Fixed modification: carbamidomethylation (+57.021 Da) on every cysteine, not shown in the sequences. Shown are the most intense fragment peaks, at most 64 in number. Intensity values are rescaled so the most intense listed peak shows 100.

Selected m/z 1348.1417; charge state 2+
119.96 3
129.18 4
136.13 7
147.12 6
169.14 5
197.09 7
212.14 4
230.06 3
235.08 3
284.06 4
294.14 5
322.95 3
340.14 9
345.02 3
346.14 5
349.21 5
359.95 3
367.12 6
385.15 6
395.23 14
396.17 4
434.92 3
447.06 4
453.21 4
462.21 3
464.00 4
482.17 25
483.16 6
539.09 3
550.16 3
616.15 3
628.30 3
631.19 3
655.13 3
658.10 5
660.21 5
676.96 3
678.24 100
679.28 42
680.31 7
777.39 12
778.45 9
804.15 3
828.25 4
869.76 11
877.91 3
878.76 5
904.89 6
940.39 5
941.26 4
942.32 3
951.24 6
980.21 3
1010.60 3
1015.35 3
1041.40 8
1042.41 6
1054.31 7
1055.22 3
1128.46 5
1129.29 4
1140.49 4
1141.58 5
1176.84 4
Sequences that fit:
* NDDEDSPNKLYTYVTYVPVSTFK: confident
Modified residues: none
Theoretical neutral mass: 2694.2701 Da
Explained intensity: 61%
Bond coverage: 13 of 22
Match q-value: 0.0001
Protein: Large ribosomal subunit protein eL31 (RpL31, Q9V597)
Protein's organism: Drosophila melanogaster
Precursor neutral mass: 2694.269 Da
Interpreted peaks:
y_6	678.24
y_6 iso1	679.28
y_4	482.17
y_3	395.23
y_7	777.39
y_9	1041.40
imm(Y)	136.13
y_9 iso1	1042.41
y_4 iso1	483.16
y_1	147.12
y_6-18	660.21
y_8	940.39
b_6-18	658.10
y_2	294.14
b_10	1128.46
y_10	1140.49
b_10 iso1	1129.29
b_2-18	212.14
y_3 iso1	396.17
y_8 iso1	941.26
imm(F)	119.96
b_3	345.02
b_2	230.06
b_9	1015.35

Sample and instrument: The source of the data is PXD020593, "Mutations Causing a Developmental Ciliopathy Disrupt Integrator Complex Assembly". Organisms in this study: Drosophila melanogaster and Homo sapiens. The sample: strain: S2. Proteolysis: trypsin. Acquisition was done on Orbitrap Fusion. Fragment masses are of low resolution, good to about 0.5 m/z.